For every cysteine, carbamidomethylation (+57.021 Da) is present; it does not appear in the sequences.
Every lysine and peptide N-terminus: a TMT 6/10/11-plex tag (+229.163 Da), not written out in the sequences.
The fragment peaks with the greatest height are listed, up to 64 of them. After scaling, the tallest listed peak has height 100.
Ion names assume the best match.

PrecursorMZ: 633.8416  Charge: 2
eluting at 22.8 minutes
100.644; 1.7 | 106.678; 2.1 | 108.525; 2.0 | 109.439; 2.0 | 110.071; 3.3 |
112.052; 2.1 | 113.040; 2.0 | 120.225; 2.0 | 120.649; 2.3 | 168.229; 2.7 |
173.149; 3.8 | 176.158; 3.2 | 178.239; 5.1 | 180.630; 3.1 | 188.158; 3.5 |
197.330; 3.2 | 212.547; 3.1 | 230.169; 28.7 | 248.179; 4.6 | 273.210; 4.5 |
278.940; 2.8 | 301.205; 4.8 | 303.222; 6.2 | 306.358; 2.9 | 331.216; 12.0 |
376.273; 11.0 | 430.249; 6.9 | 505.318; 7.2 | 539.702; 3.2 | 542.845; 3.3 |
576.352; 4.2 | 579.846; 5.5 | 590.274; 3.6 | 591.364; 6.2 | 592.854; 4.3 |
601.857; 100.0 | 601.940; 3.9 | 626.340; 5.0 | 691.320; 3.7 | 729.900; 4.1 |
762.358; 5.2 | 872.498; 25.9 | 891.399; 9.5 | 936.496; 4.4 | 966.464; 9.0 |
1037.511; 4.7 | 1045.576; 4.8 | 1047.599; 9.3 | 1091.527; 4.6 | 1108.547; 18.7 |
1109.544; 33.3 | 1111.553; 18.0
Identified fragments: 376.273 y1, 505.318 y2, 576.352 y3, 966.464 y6, 301.205 b1, 430.249 b2, 590.274 b3, 691.320 b4, 762.358 b5, 891.399 b6, 273.210 a1, 230.169 intact tag
Peptide call: AECTAEK (99%)
Formula: C47[13C]8H93N11[15N]2O18S | Calculated monoisotopic mass: 1265.6691 Da | Explained intensity: 23% | Bond coverage: 6 of 6 | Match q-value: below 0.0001 | Protein's organism: Felis catus | Observed mass: 1265.669 Da | Residues the ladder does not order: none

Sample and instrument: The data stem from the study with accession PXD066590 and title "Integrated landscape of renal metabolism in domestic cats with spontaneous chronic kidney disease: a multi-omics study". This one is from Felis catus. Digest: trypsin. These spectra were measured on Orbitrap Fusion Lumos.